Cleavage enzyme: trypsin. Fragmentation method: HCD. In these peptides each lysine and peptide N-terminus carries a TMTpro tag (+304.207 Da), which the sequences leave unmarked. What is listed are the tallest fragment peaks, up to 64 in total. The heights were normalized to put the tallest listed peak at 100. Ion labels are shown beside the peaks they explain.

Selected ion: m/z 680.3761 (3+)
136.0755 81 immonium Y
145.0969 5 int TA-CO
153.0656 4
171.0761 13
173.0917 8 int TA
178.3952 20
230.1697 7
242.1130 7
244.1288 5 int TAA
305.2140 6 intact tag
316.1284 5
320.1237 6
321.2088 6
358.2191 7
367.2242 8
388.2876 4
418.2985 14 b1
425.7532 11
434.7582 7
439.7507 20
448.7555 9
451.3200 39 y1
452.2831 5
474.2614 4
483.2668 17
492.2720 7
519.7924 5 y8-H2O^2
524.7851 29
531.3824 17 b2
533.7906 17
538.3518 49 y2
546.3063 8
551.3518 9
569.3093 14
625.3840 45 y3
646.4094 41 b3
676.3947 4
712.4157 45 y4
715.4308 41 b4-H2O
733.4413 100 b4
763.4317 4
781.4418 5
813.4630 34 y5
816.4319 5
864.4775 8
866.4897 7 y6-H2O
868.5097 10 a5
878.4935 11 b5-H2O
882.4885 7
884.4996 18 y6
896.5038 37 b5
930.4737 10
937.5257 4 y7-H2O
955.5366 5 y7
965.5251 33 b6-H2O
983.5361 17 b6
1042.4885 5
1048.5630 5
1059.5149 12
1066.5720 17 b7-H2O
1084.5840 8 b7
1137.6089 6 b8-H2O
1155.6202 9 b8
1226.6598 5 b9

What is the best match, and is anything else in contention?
{"LLDSYSTAATSSSK": "near certain"}

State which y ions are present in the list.
y1, y2, y3, y4, y5, y6 and y7.

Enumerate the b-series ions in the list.
b1, b2, b3, b4, b5, b6, b7, b8 and b9.

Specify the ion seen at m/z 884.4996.
The ion y6 accounts for m/z 884.4996: the last 6 residues (ATSSSK), charge 1+.